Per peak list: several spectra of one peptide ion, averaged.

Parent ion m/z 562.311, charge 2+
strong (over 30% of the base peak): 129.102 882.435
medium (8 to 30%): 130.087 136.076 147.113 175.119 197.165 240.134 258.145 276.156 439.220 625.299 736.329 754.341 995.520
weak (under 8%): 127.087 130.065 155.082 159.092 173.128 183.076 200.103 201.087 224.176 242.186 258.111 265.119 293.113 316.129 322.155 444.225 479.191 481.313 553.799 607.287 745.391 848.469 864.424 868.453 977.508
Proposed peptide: KIKEWYEK, probability 99%
Modifications: none; Formula: C54H82N12O14; Calculated monoisotopic mass: 1122.6073 Da; Cleavages seen: 7 of 7; Protein match: Keratin, type I cytoskeletal 10 (KRT10, P13645); Residues: 177-184; Species: Homo sapiens; Residues the ladder does not order: none
Fragment matches:
129.102  y1-H2O
130.087  y1-NH3
136.076  Imm-Y
147.113  y1
159.092  Imm-W
224.176  b2-H2O
242.186  b2
258.145  y2-H2O
265.119  YE-CO internal
276.156  y2
293.113  YE internal
316.129  EW internal
439.220  y3
444.225  KEW internal
479.191  EWY internal
481.313  b4-H2O
553.799  prec-NH3++
607.287  y4-H2O
625.299  y4
736.329  y5-H2O
754.341  y5
848.469  b6
864.424  y6-H2O
882.435  y6
977.508  b7
995.520  y7

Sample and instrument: Organism(s): Homo sapiens. Fragmentation = HCD.